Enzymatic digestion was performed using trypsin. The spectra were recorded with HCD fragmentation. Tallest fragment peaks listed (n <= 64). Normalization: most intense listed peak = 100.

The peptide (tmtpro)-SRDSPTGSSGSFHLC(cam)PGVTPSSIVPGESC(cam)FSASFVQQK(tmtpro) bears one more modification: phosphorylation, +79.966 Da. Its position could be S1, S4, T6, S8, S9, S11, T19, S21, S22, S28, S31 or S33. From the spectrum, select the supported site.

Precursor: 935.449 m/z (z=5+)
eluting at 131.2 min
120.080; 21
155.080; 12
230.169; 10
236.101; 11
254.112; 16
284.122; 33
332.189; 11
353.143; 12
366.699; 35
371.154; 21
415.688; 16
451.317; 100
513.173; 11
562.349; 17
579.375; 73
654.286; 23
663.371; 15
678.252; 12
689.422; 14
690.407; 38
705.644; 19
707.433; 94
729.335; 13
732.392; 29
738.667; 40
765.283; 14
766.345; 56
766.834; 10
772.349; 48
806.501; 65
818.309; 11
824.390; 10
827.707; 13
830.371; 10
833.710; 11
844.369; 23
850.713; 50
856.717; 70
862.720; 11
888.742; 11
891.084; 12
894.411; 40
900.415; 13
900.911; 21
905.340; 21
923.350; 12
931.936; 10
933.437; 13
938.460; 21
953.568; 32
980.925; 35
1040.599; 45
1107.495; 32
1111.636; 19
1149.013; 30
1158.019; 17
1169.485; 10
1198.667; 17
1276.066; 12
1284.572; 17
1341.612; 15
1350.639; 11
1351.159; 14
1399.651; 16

The ion evidence from b_4++ at 415.688 and b_4+ at 830.371 matches a modified S4 and not a modification on T6. S4 accounts for b_3++ at 332.189 and b_3+ at 663.371, which S1 cannot do. The fragment evidence, b_4++ at 415.688 and b_4+ at 830.371, agrees with S4 but not with S8. Modification site S4, peptide (tmtpro)-SRDS(ph)PTGSSGSFHLC(cam)PGVTPSSIVPGESC(cam)FSASFVQQK(tmtpro).

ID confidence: secure, 99%
Ions assigned:
F immonium	120.080
PG internal	155.080
PGE internal	284.122
b_3++	332.189
b_4-H3PO4++	366.699
PGES internal	371.154
b_4++	415.688
y_1+	451.317
y_2-NH3+	562.349
y_2+	579.375
b_15+++	654.286
b_3+	663.371
PGESC(cam)F internal	678.252
y_3-H2O+	689.422
y_3-NH3+	690.407
b_17+++	705.644
y_3+	707.433
b_4-H3PO4+	732.392
b_18+++	738.667
b_12-H2O++	766.834
b_19+++	772.349
y_4+	806.501
b_4+	830.371
b_21+++	833.710
b_13++	844.369
b_22+++	862.720
b_23+++	900.415
b_14++	900.911
b_15-H3PO4++	931.936
b_24+++	933.437
y_14++	938.460
y_5+	953.568
b_15++	980.925
y_6+	1040.599
b_18++	1107.495
y_7+	1111.636
b_19-H2O++	1149.013
b_19++	1158.019
y_8+	1198.667
b_22-H2O++	1284.572
b_23-NH3++	1341.612
b_24++	1399.651